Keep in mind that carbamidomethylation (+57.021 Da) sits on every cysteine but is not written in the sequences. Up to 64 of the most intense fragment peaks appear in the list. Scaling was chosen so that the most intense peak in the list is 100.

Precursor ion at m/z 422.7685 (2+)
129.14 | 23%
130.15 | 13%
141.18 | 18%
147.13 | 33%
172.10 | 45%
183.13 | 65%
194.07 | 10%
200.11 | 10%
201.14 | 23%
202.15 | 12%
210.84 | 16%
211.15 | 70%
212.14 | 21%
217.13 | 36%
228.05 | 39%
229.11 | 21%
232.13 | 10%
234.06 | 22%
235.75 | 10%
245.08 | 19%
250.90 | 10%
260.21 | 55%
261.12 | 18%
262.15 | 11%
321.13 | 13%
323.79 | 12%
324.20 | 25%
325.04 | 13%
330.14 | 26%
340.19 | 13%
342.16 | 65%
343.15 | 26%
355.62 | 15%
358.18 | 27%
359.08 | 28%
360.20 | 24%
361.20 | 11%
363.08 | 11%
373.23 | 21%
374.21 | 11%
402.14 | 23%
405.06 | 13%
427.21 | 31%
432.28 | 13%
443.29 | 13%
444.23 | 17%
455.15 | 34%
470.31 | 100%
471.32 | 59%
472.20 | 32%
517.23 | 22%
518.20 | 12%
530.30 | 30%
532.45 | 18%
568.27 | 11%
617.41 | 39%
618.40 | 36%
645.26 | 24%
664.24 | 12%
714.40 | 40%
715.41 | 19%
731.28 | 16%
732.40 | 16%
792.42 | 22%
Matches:
  LNFPLLK, secure, 99%
Theoretical neutral mass: 843.5218 Da
Backbone bonds with an ion: 5 of 6
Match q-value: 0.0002
Protein match: Glycine--tRNA ligase alpha subunit (glyQ, Q10XW9)
Position in protein: 282-288
Protein's organism: Trichodesmium erythraeum
Residues the ladder does not order: L1-N2
Fragment ions: 470.31 y4; 211.15 b2-17; 260.21 y2; 617.41 y5; 228.05 b2; 147.13 y1; 358.18 b3-17; 129.14 y1-18; 373.23 y3; 568.27 b5-17; 235.75 y4(2+); 200.11 a2

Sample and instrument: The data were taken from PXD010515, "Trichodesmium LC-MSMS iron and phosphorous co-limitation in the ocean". Sample source (organism): Trichodesmium erythraeum IMS101. The sample: strain: IMS101. For digestion, trypsin was used. These spectra were measured on Orbitrap Fusion. The fragment scans are low resolution (about ±0.5 m/z).